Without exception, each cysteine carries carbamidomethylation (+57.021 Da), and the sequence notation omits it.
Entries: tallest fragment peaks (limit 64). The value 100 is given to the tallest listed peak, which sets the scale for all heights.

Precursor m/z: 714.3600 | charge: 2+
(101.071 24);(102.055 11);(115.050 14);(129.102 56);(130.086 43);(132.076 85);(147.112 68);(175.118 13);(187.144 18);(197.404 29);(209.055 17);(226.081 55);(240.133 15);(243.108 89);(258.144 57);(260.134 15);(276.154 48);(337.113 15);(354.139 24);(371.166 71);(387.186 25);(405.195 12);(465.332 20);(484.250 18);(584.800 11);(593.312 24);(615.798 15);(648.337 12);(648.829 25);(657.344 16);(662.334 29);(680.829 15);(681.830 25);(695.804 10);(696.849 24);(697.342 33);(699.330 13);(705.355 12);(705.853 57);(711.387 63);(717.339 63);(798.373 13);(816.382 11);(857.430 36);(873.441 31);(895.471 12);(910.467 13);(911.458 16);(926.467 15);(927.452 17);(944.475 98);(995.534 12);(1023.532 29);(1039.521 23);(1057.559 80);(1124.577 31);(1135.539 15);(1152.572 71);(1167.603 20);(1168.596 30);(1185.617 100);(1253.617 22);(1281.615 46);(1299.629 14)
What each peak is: 101.071: imm(Q) | 102.055: imm(E) | 129.102: y1-H2O | 130.086: y1-NH3 | 147.112: y1 | 226.081: b2-NH3 | 243.108: b2 | 258.144: y2-H2O | 276.154: y2 | 354.139: b3-NH3 | 371.166: b3 | 387.186: y3-H2O | 405.195: y3 | 484.250: b4 | 584.800: y10-NH3^2+ | 593.312: y10^2+ | 648.337: y11-H2O^2+ | 648.829: y11-NH3^2+ | 657.344: y11^2+ | 699.330: y6-H2O | 705.355: parent-H2O^2+ | 705.853: parent-NH3^2+ | 711.387: b6 | 717.339: y6 | 873.441: y7 | 895.471: b8 | 926.467: y8-H2O | 927.452: y8-NH3 | 944.475: y8 | 995.534: a9 | 1023.532: b9 | 1057.559: y9 | 1124.577: a10 | 1135.539: b10-NH3 | 1152.572: b10 | 1167.603: y10-H2O | 1168.596: y10-NH3 | 1185.617: y10 | 1253.617: a11 | 1281.615: b11
Proposed peptide: NQQIARPSQEEK (high)
Calculated mass: 1426.7165 Da
Precursor mass error: -7.7 ppm
Matched intensity: 75%
Bonds covered: 10 of 11
From protein: Nuclear receptor corepressor 1 (NCOR1, O75376)
Residues: 502-513

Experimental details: Sample source (organism): Homo sapiens. The sample: strain: HEK293; material: cells; extract: total proteome; method: SILAC labelling; fraction: 07. Proteins were proteolysed with trypsin. Fragmentation technique: HCD.